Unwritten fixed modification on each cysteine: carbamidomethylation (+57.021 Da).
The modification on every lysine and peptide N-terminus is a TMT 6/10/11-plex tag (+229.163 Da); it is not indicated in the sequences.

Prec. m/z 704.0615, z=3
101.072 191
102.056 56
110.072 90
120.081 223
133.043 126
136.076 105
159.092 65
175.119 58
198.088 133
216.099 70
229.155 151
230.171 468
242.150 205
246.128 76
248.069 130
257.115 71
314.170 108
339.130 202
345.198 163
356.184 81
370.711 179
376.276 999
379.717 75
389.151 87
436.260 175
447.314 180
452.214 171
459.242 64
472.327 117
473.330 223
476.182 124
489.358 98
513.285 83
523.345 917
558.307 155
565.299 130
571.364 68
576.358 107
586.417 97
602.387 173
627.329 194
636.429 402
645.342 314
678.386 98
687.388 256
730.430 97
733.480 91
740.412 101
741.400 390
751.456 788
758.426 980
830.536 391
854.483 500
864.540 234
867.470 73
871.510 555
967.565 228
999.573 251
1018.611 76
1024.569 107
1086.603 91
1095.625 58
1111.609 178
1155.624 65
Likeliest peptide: N(+0.98)NVSLLQSCIDLFK
Match confidence: 90%
Competing matches: NN(+0.98)VSLLQSCIDLFK (5%)
Positional isomers that this scan does not fully resolve.
Modified residues: deamidation on N1 | Backbone bonds with an ion: 13 of 13 | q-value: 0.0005 | Observed mass: 2109.163 Da
Assignments, assuming the first:
101.072 191 imm. Q
102.056 56 ?
110.072 90 ?
120.081 223 imm. F
133.043 126 imm. C(cam)
136.076 105 ?
159.092 65 ?
175.119 58 ?
198.088 133 internal-QS-H2O
216.099 70 internal-QS
229.155 151 ?
230.171 468 intact tag
242.150 205 internal-LQ
246.128 76 ?
248.069 130 internal-SC
257.115 71 ?
314.170 108 ?
339.130 202 ?
345.198 163 b1
356.184 81 ?
370.711 179 ?
376.276 999 y1
379.717 75 ?
389.151 87 internal-CID
436.260 175 ?
447.314 180 ?
452.214 171 ?
459.242 64 b2
472.327 117 ?
473.330 223 ?
476.182 124 internal-SCID
489.358 98 ?
513.285 83 ?
523.345 917 y2
558.307 155 b3
565.299 130 ?
571.364 68 ?
576.358 107 ?
586.417 97 ?
602.387 173 ?
627.329 194 b4-H2O
636.429 402 y3
645.342 314 b4
678.386 98 ?
687.388 256 ?
730.430 97 a5
733.480 91 ?
740.412 101 b5-H2O
741.400 390 b5-NH3
751.456 788 y4
758.426 980 b5
830.536 391 ?
854.483 500 b6-NH3
864.540 234 y5
867.470 73 ?
871.510 555 b6
967.565 228 ?
999.573 251 b7
1018.611 76 ?
1024.569 107 y6
1086.603 91 b8
1095.625 58 ?
1111.609 178 y7
1155.624 65 ?

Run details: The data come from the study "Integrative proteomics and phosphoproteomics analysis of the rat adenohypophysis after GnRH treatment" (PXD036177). Sample from Rattus norvegicus. The sample: material: adenohypophysis; multiplexed conditions: negative control and GnRH (gonadorelin) treated. The peptides result from digestion with trypsin. Instrument used: Q Exactive HF. Fragmentation used: HCD.